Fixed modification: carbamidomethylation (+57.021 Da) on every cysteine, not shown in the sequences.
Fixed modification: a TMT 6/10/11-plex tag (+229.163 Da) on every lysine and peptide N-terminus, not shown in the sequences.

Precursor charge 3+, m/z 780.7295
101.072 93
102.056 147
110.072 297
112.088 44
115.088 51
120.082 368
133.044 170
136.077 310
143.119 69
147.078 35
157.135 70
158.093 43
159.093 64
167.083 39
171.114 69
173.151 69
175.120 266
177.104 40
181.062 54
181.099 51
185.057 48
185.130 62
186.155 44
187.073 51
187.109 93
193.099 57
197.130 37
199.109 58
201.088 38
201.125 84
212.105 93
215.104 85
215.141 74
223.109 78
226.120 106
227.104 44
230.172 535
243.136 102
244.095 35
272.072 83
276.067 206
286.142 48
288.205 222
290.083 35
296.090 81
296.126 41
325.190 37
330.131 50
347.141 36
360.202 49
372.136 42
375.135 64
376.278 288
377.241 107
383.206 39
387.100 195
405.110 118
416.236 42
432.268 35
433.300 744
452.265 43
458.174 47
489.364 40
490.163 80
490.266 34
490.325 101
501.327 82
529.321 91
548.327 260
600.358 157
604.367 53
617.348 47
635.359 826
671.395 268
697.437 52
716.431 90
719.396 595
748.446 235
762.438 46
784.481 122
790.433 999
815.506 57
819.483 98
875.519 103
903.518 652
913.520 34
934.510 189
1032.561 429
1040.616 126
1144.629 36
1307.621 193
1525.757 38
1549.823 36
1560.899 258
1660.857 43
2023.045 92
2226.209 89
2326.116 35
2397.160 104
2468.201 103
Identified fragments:
b5: 790.433
y4: 635.359
y2: 433.300
b6: 903.518
b4: 719.396
tag ion: 230.172
b7: 1032.561
Imm-F: 120.082
y1: 376.278
y3: 548.327
y5: 748.446
internal CD: 276.067
internal ECD-H2O: 387.100
b9: 1307.621
y7: 934.510
Imm-C(cam): 133.044
Imm-E: 102.056
internal ECD: 405.110
b1: 377.241
a6: 875.519
internal IE: 243.136
b2: 490.325
y6: 819.483
internal DV-CO: 187.109
internal DV: 215.104
internal IS: 201.125
internal EC-H2O: 272.072
internal CDVD: 490.163
internal IE-CO: 215.141
internal AI-CO: 157.135
internal CDV: 375.135
internal AI: 185.130
b3: 604.367
internal DA: 187.073
internal DVD: 330.131
internal VDA: 286.142
y4-H2O: 617.348
a5: 762.438
internal EC: 290.083
Candidate: FLNDAIECDVDAISDGK (prob. 0.50) / FLNDAIECDVDALSDGK (prob. 0.50)
Neutral mass: 2339.167 Da

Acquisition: The sample under study is from Cupriavidus necator H16. Experimental condition: strain: H16; material: cells. Peptides were produced with trypsin as the protease. Instrument used: Q Exactive. Note that fragments of known charge are reported as if singly charged.